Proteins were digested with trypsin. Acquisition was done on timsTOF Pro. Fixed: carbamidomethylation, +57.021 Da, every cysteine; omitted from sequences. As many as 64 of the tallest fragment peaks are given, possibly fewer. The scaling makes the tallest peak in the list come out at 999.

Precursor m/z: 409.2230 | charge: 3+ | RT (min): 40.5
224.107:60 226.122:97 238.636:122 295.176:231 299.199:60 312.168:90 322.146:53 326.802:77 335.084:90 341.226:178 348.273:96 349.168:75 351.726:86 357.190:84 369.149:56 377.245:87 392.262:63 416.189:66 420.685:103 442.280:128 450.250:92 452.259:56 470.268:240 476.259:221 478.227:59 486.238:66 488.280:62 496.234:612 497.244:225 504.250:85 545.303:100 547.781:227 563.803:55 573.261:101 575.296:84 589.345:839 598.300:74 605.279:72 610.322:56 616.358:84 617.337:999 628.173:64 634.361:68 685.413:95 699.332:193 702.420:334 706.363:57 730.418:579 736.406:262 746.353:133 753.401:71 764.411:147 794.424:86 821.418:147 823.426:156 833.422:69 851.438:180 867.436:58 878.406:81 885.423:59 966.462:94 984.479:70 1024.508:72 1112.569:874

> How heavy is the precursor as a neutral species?
M = (m/z − 1.00728) × 3 = 1224.647 Da.

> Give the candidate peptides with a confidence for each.
LAREFIFSDK
P(correct): 99%

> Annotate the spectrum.
b5 = 617.337, y9 = 1112.569, y4 = 496.234, b6 = 730.418, a6 = 702.420, b4 = 470.268, y9-H2O++ = 547.781, b3 = 341.226, internal AREF = 504.250, y3 = 349.168, y8-NH3 = 1024.508, y7 = 885.423, y4-H2O = 478.227, b4-H2O = 452.259

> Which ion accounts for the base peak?
m/z 617.337 represents b5, namely the first 5 residues (LAREF), charge 1+.

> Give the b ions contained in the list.
b3, b4, b5 and b6.

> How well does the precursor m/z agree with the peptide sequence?
The computed m/z is 409.2240; the error is therefore -2.5 ppm.

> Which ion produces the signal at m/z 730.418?
For m/z 730.418, the assignment is b6: the first 6 residues (LAREFI), charge 1+.